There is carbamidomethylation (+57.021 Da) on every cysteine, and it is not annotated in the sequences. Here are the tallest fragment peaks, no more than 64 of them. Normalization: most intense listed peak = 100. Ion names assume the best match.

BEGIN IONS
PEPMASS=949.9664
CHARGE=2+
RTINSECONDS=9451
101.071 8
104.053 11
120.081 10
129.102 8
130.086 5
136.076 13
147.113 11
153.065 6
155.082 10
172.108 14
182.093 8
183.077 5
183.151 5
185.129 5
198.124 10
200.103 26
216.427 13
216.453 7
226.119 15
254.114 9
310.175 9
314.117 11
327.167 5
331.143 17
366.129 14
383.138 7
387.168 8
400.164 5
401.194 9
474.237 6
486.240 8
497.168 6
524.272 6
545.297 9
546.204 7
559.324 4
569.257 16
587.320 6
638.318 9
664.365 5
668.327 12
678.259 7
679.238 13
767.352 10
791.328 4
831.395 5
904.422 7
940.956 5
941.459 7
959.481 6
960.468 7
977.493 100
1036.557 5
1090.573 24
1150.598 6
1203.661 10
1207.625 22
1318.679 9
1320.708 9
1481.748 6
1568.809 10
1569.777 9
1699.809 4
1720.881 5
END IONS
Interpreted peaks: y1 +K at 147.113; y2 +Y at 310.175; y4 +DV at 524.272; y5 +N at 638.318; y6 +E at 767.352; y8 +PI at 977.493; y9 +L at 1090.573; y10 +L at 1203.661; y11 +D at 1318.679; y12 +Y at 1481.748; y13 +S at 1568.809; y14 +M at 1699.809; b2 +QA at 200.103; b3 +M at 331.143; y1-18 at 129.102; y1-17 at 130.086; y8-18 at 959.481; y8-17 at 960.468; b2-18 at 182.093; b2-17 at 183.077; b3-17 at 314.117; b4-18 at 400.164; b6-18 at 678.259; b6-17 at 679.238; b7-18 at 791.328; b8-18 at 904.422; a1 at 101.071; a2 at 172.108; parent-18^2+ at 940.956; parent-17^2+ at 941.459; int. SYD at 366.129; int. MSYD at 497.168; int. PIEND at 569.257; int. PIENDV at 668.327; immonium M at 104.053; immonium Y at 136.076
Top candidate: QAMSYDLLPIENDVYK 99%
Mods: none
Formula: C85H131N19O28S
Mass error: +2.7 ppm
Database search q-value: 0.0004
Peptide ends: one end was not made by the enzyme
Residues whose order the peaks leave open: Q1-A2, P9-I10, D13-V14

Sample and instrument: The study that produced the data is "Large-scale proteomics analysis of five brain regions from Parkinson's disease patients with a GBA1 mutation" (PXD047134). The sample is from Homo sapiens. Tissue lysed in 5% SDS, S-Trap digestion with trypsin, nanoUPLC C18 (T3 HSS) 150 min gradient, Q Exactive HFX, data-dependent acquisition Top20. Sample details: material: brain tissue; clinical group: control. The peptides come from proteins digested with trypsin. Ion dissociation was performed by HCD.